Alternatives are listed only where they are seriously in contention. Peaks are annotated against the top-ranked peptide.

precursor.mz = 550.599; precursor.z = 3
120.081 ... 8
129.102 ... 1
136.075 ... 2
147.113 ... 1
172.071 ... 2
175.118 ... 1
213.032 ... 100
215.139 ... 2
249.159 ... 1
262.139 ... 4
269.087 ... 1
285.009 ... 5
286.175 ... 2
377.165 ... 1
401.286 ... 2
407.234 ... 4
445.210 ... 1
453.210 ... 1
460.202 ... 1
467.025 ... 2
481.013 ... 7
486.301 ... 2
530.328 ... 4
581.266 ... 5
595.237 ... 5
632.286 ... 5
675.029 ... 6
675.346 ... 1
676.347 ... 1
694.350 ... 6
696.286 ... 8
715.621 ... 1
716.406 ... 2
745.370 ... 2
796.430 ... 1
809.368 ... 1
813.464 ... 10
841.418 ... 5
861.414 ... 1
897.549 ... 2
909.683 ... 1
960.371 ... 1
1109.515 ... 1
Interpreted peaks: 147.113 is y(1); 262.139 is y(2); 377.165 is y(3); 595.237 is y(5); 696.286 is y(6); 809.368 is y(7); 453.210 is b(4); 581.266 is b(5); 694.350 is b(6); 841.418 is b(7); 129.102 is y(1)-H2O; 460.202 is y(4)-CH4SO; 632.286 is y(6)-CH4SO; 745.370 is y(7)-CH4SO; 286.175 is int(LTA); 120.081 is imm. F
Plausible peptides:
1) DSLHQLFLTAM[Oxidation]DDK: 99%
Chemical formula: C71H112N18O25S
Backbone bonds with an ion: 9 of 13
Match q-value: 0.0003
Protein match: Pyruvate ferredoxin oxidoreductase (porA, A0A2K8U5B3)
Protein positions: 358-371
Precursor neutral mass: 1648.775 Da

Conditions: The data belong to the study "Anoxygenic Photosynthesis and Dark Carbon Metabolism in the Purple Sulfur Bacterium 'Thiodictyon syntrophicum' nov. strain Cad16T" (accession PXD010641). Species of origin: Candidatus Thiodictyon syntrophicum str. Cad16. The sample: strain: Cad16T; genome: GCA_002813775.1; material: cells from in situ dialysis bag culture; medium: autotrophic Pfennig's medium II; setting: Lake Cadagno chemocline, in situ. Peptides were produced with trypsin as the protease. Acquisition: HCD on Q Exactive.